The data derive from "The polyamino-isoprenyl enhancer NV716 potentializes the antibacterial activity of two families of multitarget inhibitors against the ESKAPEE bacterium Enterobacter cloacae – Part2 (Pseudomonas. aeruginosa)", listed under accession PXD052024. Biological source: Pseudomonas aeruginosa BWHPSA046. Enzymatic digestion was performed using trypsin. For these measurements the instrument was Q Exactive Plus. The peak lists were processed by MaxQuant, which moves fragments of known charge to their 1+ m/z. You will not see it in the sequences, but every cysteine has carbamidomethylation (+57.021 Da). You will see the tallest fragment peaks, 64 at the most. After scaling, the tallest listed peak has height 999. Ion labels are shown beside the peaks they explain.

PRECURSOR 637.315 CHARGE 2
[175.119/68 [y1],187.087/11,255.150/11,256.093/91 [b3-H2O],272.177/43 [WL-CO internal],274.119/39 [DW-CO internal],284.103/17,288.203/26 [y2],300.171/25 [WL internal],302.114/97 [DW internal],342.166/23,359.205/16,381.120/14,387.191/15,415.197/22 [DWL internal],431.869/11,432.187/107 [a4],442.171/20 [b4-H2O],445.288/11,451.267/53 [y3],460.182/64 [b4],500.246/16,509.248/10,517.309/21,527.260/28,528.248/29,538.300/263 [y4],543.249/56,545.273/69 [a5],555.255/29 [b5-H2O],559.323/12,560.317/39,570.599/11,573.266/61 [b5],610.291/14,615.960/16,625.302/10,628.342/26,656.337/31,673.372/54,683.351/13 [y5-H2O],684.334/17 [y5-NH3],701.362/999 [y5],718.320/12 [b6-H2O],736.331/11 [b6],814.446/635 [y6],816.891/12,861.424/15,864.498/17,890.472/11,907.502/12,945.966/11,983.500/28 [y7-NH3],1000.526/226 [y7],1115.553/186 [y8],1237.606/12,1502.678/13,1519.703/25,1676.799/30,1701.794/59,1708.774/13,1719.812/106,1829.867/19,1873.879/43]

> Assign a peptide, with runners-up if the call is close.
1. GTDWLYSYLR (prob. 99%)

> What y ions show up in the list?
y1, y2, y3, y4, y5, y6, y7 and y8.

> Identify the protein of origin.
Cytochrome b/c1 (fbcH, A0A069Q767), residues 119 to 128; the same sequence is also encoded elsewhere (other genes: 3).

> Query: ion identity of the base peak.
m/z 701.362 corresponds to y5, i.e. the last 5 residues (YSYLR), charge 1+.

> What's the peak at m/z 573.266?
m/z 573.266 is due to b5, that is, the first 5 residues (GTDWL), charge 1+.